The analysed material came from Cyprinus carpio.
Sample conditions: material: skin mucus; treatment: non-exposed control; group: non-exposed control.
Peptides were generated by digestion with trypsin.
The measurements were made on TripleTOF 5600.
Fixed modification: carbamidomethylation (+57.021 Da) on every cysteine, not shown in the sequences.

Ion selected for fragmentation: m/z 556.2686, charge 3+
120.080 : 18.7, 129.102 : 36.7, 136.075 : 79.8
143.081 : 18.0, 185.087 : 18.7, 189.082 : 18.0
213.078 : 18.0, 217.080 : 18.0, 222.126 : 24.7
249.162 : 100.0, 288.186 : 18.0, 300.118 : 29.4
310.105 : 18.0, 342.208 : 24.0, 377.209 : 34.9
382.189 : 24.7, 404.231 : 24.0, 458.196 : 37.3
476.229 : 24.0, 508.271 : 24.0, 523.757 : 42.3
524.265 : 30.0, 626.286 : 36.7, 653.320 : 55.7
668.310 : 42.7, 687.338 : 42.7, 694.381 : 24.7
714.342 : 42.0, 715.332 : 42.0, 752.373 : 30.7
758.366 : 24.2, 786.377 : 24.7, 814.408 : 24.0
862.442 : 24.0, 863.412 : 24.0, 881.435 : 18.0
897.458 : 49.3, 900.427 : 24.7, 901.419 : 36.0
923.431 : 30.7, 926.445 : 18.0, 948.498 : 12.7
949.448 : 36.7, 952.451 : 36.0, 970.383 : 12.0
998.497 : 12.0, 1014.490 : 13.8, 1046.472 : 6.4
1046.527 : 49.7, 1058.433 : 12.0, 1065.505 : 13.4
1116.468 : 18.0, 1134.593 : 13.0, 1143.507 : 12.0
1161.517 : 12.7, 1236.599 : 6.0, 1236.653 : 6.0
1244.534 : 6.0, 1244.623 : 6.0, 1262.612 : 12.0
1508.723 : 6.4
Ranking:
1. RGEDVSAAEVEFTEK, probability 99%
Molecular formula: C70H111N19O28 | Calculated mass: 1665.7846 Da | Mass error: -0.4 ppm | Cleavages seen: 7 of 14 | Precursor neutral mass: 1665.784 Da | Order not shown by the fragments: R1-D4, V5-A7, T13-K15
Fragment assignments: F immonium (120.08); y1-H2O (129.10); y3 (377.21); b4 (458.20); y4 (524.27); b6-H2O (626.29); y5 (653.32); a7 (687.34); b7 (715.33); y6 (752.37); b8 (786.38); y7-H2O (863.41); y7 (881.44); y8 (952.45); b10 (1014.49); b11 (1143.51)